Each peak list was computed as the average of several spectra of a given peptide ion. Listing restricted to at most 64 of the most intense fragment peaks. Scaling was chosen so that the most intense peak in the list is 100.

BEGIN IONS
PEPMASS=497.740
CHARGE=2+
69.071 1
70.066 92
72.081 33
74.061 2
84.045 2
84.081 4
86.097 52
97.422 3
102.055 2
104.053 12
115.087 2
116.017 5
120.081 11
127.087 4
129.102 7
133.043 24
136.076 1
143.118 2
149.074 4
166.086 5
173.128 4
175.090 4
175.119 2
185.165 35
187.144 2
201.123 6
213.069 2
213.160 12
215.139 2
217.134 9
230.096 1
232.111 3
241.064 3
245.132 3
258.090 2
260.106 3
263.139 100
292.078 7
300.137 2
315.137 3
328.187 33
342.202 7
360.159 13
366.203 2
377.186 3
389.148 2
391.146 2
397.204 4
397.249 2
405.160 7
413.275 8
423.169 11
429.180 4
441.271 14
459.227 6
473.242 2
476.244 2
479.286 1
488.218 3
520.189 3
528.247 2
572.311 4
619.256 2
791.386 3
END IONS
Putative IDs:
* VIDLMC(+57.02)PF, 99%
Mods: carbamidomethylation on C6
Elemental formula: C45H71N9O12S2
Calculated monoisotopic mass: 993.4664 Da
Bond coverage: 6 of 7
From protein: ATP synthase subunit beta (atpD, P0ABB4)
Protein positions: 133-140
Protein's organism: Escherichia coli
Order not shown by the fragments: V1-I2
Assigned peaks: {"166.086": "y(1)", "263.139": "y(2)", "423.169": "y(3)", "213.160": "b(2)", "328.187": "b(3)", "441.271": "b(4)", "572.311": "b(5)", "245.132": "y(2)-H2O", "405.160": "y(3)-H2O", "185.165": "a(2)", "413.275": "a(4)", "230.096": "int. C(+57.02)P-CO", "258.090": "int. C(+57.02)P", "292.078": "int. MC(+57.02)", "342.202": "int. IDL", "360.159": "int. DLM", "473.242": "int. IDLM", "520.189": "int. DLMC(+57.02)", "70.066": "imm. P", "72.081": "imm. V", "86.097": "imm. L/I", "104.053": "imm. M", "120.081": "imm. F", "133.043": "imm. C(cam)"}

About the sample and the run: Origin (species): Escherichia coli. Peptides were fragmented with HCD.